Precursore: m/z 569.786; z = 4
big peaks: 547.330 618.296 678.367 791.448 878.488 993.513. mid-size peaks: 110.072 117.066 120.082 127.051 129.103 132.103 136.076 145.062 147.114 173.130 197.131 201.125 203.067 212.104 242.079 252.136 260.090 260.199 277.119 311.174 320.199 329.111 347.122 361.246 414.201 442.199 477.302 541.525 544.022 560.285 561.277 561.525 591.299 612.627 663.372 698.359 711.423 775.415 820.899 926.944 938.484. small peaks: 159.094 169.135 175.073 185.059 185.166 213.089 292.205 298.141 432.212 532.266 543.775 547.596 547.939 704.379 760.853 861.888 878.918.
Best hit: NPVIPDASGHDEWFHKLNSL (strong)
Mods: none; Share of listed intensity explained: 18%; Bonds covered: 6 of 19; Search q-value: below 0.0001; From protein: Uncharacterized protein (DEACI_1915, A0A8S0WY30); Residues whose order the peaks leave open: N1-P2, P5-D6, A7-F14, H15-S19
Marked peaks: 110.072 H immonium, 120.082 F immonium, 132.103 y_1, 159.094 W immonium, 201.125 y_2-H2O, 212.104 b_2, 311.174 b_3, 618.296 y_16+++, 711.423 y_6, 820.899 y_14++, 926.944 y_16++
Probably mixed in: GSDSIMWTLK, 2+, precursor 569.29. Ions: 145.062 b_2, 147.114 y_1, 260.090 b_3, 260.199 y_2, 347.122 b_4, 361.246 y_3, 547.330 y_4, 678.367 y_5, 791.448 y_6, 878.488 y_7, 993.513 y_8

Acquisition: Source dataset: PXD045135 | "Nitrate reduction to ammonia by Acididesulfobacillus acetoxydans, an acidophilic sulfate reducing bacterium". Organism: Acididesulfobacillus acetoxydans. Cleavage enzyme: trypsin. Tandem mass spectra were obtained on Orbitrap Exploris 480 by means of HCD fragmentation.